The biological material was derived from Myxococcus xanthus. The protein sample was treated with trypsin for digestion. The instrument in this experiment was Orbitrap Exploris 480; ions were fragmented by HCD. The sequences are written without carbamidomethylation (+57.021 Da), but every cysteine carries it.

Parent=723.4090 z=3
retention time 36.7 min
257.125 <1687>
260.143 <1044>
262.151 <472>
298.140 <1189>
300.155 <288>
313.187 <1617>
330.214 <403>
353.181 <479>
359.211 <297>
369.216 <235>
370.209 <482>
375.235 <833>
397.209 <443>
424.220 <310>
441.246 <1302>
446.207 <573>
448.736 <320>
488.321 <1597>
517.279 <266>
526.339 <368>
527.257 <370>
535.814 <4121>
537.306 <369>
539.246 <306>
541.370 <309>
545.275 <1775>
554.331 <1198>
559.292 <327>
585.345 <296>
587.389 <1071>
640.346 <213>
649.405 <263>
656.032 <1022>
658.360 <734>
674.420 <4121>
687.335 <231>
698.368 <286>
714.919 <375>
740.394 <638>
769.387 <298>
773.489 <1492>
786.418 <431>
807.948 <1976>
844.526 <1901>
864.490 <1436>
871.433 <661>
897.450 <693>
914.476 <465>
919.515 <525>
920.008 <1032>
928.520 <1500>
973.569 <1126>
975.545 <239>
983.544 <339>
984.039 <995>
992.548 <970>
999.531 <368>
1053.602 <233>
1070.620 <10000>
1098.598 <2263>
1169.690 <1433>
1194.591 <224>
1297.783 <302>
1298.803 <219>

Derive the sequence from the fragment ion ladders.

The precursor at m/z 723.4090 with charge 3+ has a neutral mass of 2167.205 Da.

y series, reading in from the C-terminus, initial value water plus a proton (19.018):
y2 262.151: +243.133 = possibly D + K, or R + S (order not shown)
y3 375.235: +113.084 = L/I
y4 488.321: +113.086 = L/I
y5 587.389: +99.068 = V
y6 674.420: +87.031 = S
y7 773.489: +99.069 = V
y8 844.526: +71.037 = A
y9 973.569: +129.043 = E
y10 1070.620: +97.051 = P
y11 1169.690: +99.070 = V
y12 1297.783: +128.093 = K
Interval from the last y ion to the full peptide (MH+): 870.43 = a gap, left open

Beginning at a proton (1.007), read the b ions from the N-terminus:
b 313.187: +312.180 = a gap, left open
b 441.246: +128.059 = Q
b 554.331: +113.085 = L/I
b 740.394: +186.063 = possibly W, or A + D, or E + G (order not shown)
b 871.433: +131.039 = M
b 999.531: +128.098 = K
b 1098.598: +99.067 = V

These singly charged ions give only part of the sequence: <gap 312.180>QL<gap 186.063>MKVPEAVSVLL<gap 243.133>. Read L as L or I.

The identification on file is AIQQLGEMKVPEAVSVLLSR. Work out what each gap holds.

Gap 312.180 -> AIQ (312.180)
Gap 186.063 -> GE (186.064)
Gap 243.133 -> SR (243.133)
Total: 2167.203 Da calculated, 2167.205 Da from the precursor.

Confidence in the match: 0.99
Peak labels: 257.125 -> internal QQ, 260.143 -> internal MK, 262.151 -> y2+, 298.140 -> internal PEA, 300.155 -> internal LGE, 313.187 -> b3+, 359.211 -> internal MKV, 370.209 -> internal IQQ, 375.235 -> y3+, 397.209 -> internal VPEA, 424.220 -> b4-NH3+, 441.246 -> b4+, 446.207 -> internal GEMK, 488.321 -> y4+, 526.339 -> a5+, 535.814 -> y10++, 537.306 -> b5-NH3+, 554.331 -> b5+, 585.345 -> y11++, 587.389 -> y5+, 674.420 -> y6+, 698.368 -> b13++, 714.919 -> y13++, 740.394 -> b7+, 773.489 -> y7+, 807.948 -> y15++, 844.526 -> y8+, 864.490 -> y16++, 871.433 -> b8+, 919.515 -> y17-H2O++, 920.008 -> y17-NH3++, 928.520 -> y17++, 973.569 -> y9+, 983.544 -> y18-H2O++, 984.039 -> y18-NH3++, 992.548 -> y18++, 999.531 -> b9+, 1053.602 -> y10-NH3+, 1070.620 -> y10+, 1098.598 -> b10+, 1169.690 -> y11+, 1297.783 -> y12+